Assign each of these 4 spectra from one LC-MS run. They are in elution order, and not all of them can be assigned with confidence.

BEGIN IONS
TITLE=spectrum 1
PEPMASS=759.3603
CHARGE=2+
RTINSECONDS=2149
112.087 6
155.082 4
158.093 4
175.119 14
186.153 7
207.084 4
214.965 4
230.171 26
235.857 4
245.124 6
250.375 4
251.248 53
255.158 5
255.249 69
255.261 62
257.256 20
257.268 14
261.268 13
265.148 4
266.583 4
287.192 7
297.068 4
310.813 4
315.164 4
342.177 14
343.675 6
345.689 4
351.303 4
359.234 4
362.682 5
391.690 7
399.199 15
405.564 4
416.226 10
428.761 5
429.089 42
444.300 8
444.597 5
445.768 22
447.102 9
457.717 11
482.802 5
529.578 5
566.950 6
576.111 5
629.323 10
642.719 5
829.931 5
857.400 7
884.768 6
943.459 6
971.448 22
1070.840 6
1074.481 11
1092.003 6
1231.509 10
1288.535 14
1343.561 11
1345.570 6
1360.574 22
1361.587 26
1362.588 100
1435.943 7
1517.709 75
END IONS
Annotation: 175.119 [y1 +R]; 416.226 [y4 +GPS]; 1231.509 [y17]; 287.192 [b1 +(+229.16)-G]; 629.323 [b7]; 857.400 [b11]; 971.448 [b13 +GG]; 158.093 [y1-NH3]; 245.124 [y2-NH3]; 342.177 [y3-NH3]; 399.199 [y4-NH3]; 943.459 [a13]; 1517.709 [p]; 112.087 [Imm-R-NH3]; 230.171 [cleaved tag]
First choice: (+229.16)-GGGGGGGGGGGGGMGPSR
Assignment confidence: 0.90
Lower-ranked matches: none close
Intensity explained: 26%
Source protein: Splicing factor, arginine/serine-rich 1 (SRSF1, A0A3Q2FIT6)
Organism: Cyprinodon variegatus
Observed mass: 1516.706 Da

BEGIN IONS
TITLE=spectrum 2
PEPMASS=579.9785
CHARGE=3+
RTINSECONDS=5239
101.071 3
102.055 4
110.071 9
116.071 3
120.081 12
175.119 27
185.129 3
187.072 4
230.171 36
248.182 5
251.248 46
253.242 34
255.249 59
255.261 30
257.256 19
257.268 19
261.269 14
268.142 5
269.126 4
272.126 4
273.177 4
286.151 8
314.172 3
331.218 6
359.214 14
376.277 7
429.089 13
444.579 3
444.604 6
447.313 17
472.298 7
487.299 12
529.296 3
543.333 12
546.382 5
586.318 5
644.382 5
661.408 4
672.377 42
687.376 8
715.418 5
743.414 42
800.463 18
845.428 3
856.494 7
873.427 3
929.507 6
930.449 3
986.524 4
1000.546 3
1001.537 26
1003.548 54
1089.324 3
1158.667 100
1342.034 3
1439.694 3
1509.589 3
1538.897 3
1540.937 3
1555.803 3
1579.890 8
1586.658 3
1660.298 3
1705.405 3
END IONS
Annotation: 376.277 [y1 +K(+229.16)]; 447.313 [y2 +A]; 546.382 [y3 +V]; 661.408 [y4 +D]; 529.296 [b5]; 586.318 [b6 +G]; 873.427 [b9 +TGE]; 930.449 [b10 +G]; 644.382 [y4-NH3]; 845.428 [a9]; 102.055 [Imm-E]; 120.081 [Imm-F]; 230.171 [cleaved tag]
First choice: (+229.16)-GGAGGGTGEGFDVAK(+229.16)
Assignment confidence: 0.90
Lower-ranked matches: none close
Intensity explained: 13%
Source protein: Developmentally-regulated GTP-binding protein 1 (A0A3Q2CJ66)
Organism: Cyprinodon variegatus
Observed mass: 1736.914 Da

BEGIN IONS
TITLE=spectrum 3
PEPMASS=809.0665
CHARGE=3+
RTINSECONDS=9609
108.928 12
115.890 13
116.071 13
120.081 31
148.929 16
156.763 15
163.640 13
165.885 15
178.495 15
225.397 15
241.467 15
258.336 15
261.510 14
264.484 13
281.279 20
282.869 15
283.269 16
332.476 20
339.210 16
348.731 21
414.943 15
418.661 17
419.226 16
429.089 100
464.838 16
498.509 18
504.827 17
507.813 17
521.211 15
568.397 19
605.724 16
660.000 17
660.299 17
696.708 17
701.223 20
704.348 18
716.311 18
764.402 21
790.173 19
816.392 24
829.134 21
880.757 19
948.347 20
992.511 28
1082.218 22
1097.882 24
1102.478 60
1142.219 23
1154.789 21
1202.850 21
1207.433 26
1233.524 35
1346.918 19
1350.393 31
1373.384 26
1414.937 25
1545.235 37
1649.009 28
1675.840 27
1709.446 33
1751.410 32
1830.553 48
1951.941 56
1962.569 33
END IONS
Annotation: 764.402 [y7]; 992.511 [y9 +LD]; 816.392 [b6]; 1102.478 [b9 +NGD]; 120.081 [Imm-F]
First choice: (+229.16)-TPDGSENGDFLALDLGGTNFR
Assignment confidence: 0.60
Lower-ranked matches: none close
Observed mass: 2424.178 Da

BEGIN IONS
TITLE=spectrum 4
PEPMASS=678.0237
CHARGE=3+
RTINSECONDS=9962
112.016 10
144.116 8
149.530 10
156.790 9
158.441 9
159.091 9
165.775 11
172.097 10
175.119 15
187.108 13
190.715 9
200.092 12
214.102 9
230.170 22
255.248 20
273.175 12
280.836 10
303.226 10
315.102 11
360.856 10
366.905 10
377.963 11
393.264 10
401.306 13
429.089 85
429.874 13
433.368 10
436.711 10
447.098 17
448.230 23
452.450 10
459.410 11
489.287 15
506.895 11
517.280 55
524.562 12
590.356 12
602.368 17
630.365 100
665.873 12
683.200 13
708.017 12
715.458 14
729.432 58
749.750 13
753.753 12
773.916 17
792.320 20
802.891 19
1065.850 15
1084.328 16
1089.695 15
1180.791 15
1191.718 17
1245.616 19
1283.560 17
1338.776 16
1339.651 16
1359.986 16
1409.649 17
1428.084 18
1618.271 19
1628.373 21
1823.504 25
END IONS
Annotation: 175.119 [y1 +R]; 448.230 [y3 +SW]; 792.320 [y6 +DND]; 517.280 [b3 +(+229.16)-TGE]; 630.365 [b4 +I]; 729.432 [b5 +V]; 303.226 [a1]; 489.287 [a3]; 602.368 [a4]; 159.091 [Imm-W]; 230.170 [cleaved tag]
First choice: (+229.16)-TGEIVLADVIDNDSWR
Assignment confidence: 0.75
Lower-ranked matches: none close
Observed mass: 2031.049 Da

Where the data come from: Species sampled: Cyprinodon variegatus. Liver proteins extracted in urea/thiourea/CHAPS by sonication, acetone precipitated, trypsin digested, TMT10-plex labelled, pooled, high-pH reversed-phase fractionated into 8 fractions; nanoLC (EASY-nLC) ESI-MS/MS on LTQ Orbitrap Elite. Experimental condition: run type: fraction series; material: liver; sex: male; TMT mix: 5 ethinyl estradiol 100 ng/L pools and 5 solvent control (DMSO) pools; time: 7 days exposure. Proteolysis: trypsin. The peptides were measured on LTQ Orbitrap Elite.